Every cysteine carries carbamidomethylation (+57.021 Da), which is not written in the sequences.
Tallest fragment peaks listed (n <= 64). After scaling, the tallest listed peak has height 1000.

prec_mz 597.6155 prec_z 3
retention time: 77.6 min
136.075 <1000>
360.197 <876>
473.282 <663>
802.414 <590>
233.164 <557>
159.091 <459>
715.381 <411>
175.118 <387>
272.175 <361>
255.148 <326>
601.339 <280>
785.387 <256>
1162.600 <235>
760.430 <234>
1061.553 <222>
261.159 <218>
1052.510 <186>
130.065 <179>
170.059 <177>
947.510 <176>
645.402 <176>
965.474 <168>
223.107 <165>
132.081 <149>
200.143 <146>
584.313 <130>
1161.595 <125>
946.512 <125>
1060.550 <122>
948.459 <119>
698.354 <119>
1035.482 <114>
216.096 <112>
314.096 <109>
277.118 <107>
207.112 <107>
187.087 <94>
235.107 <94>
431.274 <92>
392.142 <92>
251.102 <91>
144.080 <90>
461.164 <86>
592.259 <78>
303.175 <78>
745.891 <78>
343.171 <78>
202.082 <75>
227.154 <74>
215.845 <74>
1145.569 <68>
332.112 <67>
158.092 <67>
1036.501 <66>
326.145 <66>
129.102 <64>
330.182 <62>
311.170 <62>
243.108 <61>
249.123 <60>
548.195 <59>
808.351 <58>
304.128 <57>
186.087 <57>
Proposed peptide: LFEDSFSYSNQLGQR
Estimated probability: 99%
Theoretical neutral mass: 1789.8271 Da; Explained intensity: 61%; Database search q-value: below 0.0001; From protein: Ribonucleoside-diphosphate reductase (nrdE, A0AAX1K5T3); Protein's organism: Streptococcus mutans; Measured neutral mass: 1789.825 Da
Peak identities: immonium Y = 136.075; y1-NH3 = 158.092; y1 = 175.118; internal GQ = 186.087; internal SN = 202.082; internal SF-CO = 207.112; internal SY-CO = 223.107; a2 = 233.164; internal SF = 235.107; internal NQ = 243.108; internal FE-CO = 249.123; internal SY = 251.102; b2 = 261.159; internal FE = 277.118; y2 = 303.175; y3-NH3 = 343.171; y3 = 360.197; internal FED = 392.142; y4 = 473.282; y5-NH3 = 584.313; b5 = 592.259; y5 = 601.339; y6-NH3 = 698.354; y6 = 715.381; y7-NH3 = 785.387; y7 = 802.414; b7-H2O = 808.351; y8 = 965.474; y9-NH3 = 1035.482; y9 = 1052.510
Likely co-fragmented peptide: WLGGTLTNWDTIQKR, 3+, precursor 596.99. Ions: y3 = 431.274; y5 = 645.402; y6 = 760.430; y7 = 946.512; y8 = 1060.550; y9 = 1161.595

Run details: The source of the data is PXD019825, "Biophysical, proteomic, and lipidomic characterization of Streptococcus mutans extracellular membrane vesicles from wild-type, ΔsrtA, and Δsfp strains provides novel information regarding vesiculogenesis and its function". Species of origin: Streptococcus mutans serotype C. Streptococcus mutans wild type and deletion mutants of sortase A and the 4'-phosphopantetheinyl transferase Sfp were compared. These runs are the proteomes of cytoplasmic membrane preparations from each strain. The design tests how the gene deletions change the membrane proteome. Conditions of this sample: material: cytoplasmic membrane; medium: Terleckyj defined medium; genotype: srtA deletion. Digestion: trypsin. Recorded on Q Exactive HF.